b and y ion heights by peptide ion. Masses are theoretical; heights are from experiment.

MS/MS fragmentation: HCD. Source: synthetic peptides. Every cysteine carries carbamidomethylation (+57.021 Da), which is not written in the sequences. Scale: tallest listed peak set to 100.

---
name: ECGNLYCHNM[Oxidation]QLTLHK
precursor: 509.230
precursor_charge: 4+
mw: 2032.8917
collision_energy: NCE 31
mass_to_charge: [147.113, 249.655, 284.172, 290.081, 306.197, 397.256, 433.210, 443.744, 461.145, 487.564, 498.303, 500.766, 525.259, 569.295, 574.229, 582.280, 611.388, 635.624, 648.234, 649.311, 730.842, 739.446, 787.384, 886.482, 1000.524, 1137.583]
int: [23, 3, 58, 10, 3, 21, 7, 3, 18, 17, 94, 6, 17, 43, 21, 6, 34, 5, 6, 100, 90, 10, 34, 2, 10, 3]
annotation: ["y1", "y4 2+", "y2", "b2", "y5 2+", "y3", "y10 3+", "y7 2+", "b4", "y11 3+", "y4", "y8 2+", "y12 3+", "y9 2+", "b5", "y14 3+", "y5", "y15 3+", "b10 2+", "y10 2+", "y11 2+", "y6", "y12 2+", "y7", "y8", "y9"]

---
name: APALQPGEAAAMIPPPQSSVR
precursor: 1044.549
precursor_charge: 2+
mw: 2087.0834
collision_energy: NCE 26
mass_to_charge: [169.097, 175.119, 240.134, 353.218, 481.277, 635.351, 673.363, 764.394, 770.416, 804.414, 835.431, 867.468, 906.468, 977.505, 980.552, 1108.546, 1111.593, 1182.630, 1221.630, 1253.667, 1324.704, 1453.747, 1510.768, 1607.821, 1735.880]
int: [3, 1, 4, 6, 23, 1, 2, 4, 6, 7, 6, 100, 4, 4, 10, 5, 8, 10, 21, 8, 8, 3, 3, 49, 2]
annotation: ["b2", "y1", "b3", "b4", "b5", "b7", "y6", "b8", "y7", "y16 2+", "b9", "y8", "b10", "b11", "y9", "b12", "y10", "y11", "b13", "y12", "y13", "y14", "y15", "y16", "y17"]

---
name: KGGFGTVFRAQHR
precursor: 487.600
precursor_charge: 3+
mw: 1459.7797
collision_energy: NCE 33
mass_to_charge: [175.119, 186.124, 243.145, 312.178, 334.191, 390.214, 407.725, 440.236, 447.235, 457.259, 475.764, 507.783, 511.274, 511.283, 536.294, 548.283, 575.312, 609.828, 638.339, 643.841, 647.351, 666.850, 794.420]
int: [24, 3, 1, 2, 1, 1, 1, 1, 1, 1, 1, 1, 3, 3, 9, 1, 1, 5, 18, 2, 1, 100, 1]
annotation: ["y1", "b2", "b3", "y2", "y5 2+", "b4", "y6 2+", "y3", "b5", "y7 2+", "b9 2+", "y8 2+", "y4", "b10 2+", "y9 2+", "b6", "b11 2+", "y10 2+", "y11 2+", "b12 2+", "b7", "y12 2+", "b8"]

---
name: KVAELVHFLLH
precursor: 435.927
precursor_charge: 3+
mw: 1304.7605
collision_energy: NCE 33
mass_to_charge: [156.077, 228.171, 265.160, 269.161, 271.171, 299.208, 333.690, 382.245, 383.224, 389.235, 428.250, 439.766, 462.769, 504.287, 519.311, 529.313, 539.806, 541.334, 589.340, 640.403, 666.372, 765.441, 777.462, 878.525, 924.530, 1007.567, 1078.604]
int: [100, 2, 1, 17, 1, 1, 25, 8, 5, 10, 2, 6, 4, 3, 1, 12, 11, 3, 4, 3, 10, 4, 1, 2, 1, 1, 1]
annotation: ["y1", "b2", "y4 2+", "y2", "b5 2+", "b3", "y5 2+", "y3", "y6 2+", "b7 2+", "b4", "y7 2+", "b8 2+", "y8 2+", "b9 2+", "y4", "y9 2+", "b5", "y10 2+", "b6", "y5", "y6", "b7", "y7", "b8", "y8", "y9"]

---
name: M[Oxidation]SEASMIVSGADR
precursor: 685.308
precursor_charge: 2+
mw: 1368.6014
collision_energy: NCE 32
mass_to_charge: [175.119, 235.075, 290.146, 361.183, 364.117, 418.204, 435.154, 505.237, 522.186, 604.305, 717.389, 766.311, 848.429, 865.379, 935.461, 1006.499, 1135.541, 1222.573]
int: [35, 90, 6, 3, 63, 26, 16, 71, 6, 94, 77, 3, 57, 1, 100, 80, 35, 16]
annotation: ["y1", "b2", "y2", "y3", "b3", "y4", "b4", "y5", "b5", "y6", "y7", "b7", "y8", "b8", "y9", "y10", "y11", "y12"]

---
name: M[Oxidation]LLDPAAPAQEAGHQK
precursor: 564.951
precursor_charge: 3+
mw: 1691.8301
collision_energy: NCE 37
mass_to_charge: [147.113, 261.127, 275.171, 374.211, 412.230, 434.717, 469.252, 483.244, 489.238, 518.762, 540.289, 586.291, 602.807, 657.328, 669.331, 728.365, 797.390, 868.427, 965.480, 1036.517, 1107.554]
int: [6, 39, 13, 34, 14, 2, 23, 48, 36, 15, 34, 12, 10, 18, 29, 30, 22, 41, 100, 14, 3]
annotation: ["y1", "b2", "y2", "b3", "y3", "y8 2+", "y4", "y9 2+", "b4", "y10 2+", "y5", "b5", "y12 2+", "b6", "y6", "b7", "y7", "y8", "y9", "y10", "y11"]

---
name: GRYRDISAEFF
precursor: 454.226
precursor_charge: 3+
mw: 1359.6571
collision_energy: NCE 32
mass_to_charge: [166.086, 214.130, 313.155, 324.664, 377.193, 381.206, 424.722, 460.241, 524.762, 598.296, 648.321, 848.437, 919.474, 1048.517]
int: [35, 1, 4, 16, 1, 1, 5, 15, 100, 12, 1, 1, 1, 3]
annotation: ["y1", "b2", "y2", "b5 2+", "b3", "b6 2+", "b7 2+", "b8 2+", "b9 2+", "b10 2+", "b5", "b7", "b8", "b9"]